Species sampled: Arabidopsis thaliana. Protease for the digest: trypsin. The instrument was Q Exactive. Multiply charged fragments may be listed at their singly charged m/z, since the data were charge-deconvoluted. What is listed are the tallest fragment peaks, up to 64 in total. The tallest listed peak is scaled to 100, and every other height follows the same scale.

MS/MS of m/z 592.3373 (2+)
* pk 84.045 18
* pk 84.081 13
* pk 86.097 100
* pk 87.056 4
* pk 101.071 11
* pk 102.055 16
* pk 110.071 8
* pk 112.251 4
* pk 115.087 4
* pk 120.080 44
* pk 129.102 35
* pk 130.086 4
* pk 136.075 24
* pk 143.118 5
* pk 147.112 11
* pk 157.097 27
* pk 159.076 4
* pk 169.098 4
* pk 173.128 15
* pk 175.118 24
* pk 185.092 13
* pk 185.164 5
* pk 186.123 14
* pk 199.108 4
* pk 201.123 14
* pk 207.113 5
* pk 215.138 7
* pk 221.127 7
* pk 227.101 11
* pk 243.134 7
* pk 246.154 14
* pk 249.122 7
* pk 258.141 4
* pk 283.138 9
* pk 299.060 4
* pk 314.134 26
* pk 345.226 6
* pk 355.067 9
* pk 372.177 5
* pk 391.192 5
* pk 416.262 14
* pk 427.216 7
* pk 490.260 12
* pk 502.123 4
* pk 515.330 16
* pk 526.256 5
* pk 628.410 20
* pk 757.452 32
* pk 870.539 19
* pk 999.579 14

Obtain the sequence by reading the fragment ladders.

Since the precursor at m/z 592.3373 has charge 2+, its neutral mass is 1182.660 Da.

y series, read from the C-terminus, starting from water plus a proton (19.018):
y1 175.118: +156.100 = R
y3 345.226: +170.108 = perhaps A + V, or G + L/I (order unknown)
y4 416.262: +71.036 = A
y5 515.330: +99.068 = V
y6 628.410: +113.080 = L/I
y7 757.452: +129.042 = E
y8 870.539: +113.087 = L/I
y9 999.579: +129.040 = E
Subtract the last y ion from the whole peptide (MH+): 184.09 = perhaps P + S (order unknown)

b series, N-terminal residue first, counted from a proton (1.007):
b2 185.092: +184.085 = perhaps P + S (order unknown)
b3 314.134: +129.042 = E
b4 427.216: +113.082 = L/I

Sequence with mass gaps: <184.085>ELELVA<170.108>R. L = Leu or Ile.

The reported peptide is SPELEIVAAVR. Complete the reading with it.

- SP: calculated 184.085, observed 184.085
- AV: calculated 170.106, observed 170.108
The whole peptide comes to 1182.661 Da, against 1182.660 measured.

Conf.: near certain
Fragment ions: {"86.10": "immonium L/I", "757.45": "y7", "157.10": "a2", "314.13": "b3", "175.12": "y1", "628.41": "y6", "870.54": "y8", "84.05": "immonium E-H2O", "515.33": "y5", "102.06": "immonium E", "999.58": "y9", "416.26": "y4", "185.09": "b2", "227.10": "internal-PE", "243.13": "internal-EL", "427.22": "b4", "215.14": "internal-EL-CO", "345.23": "y3", "372.18": "internal-ELE", "199.11": "internal-PE-CO"}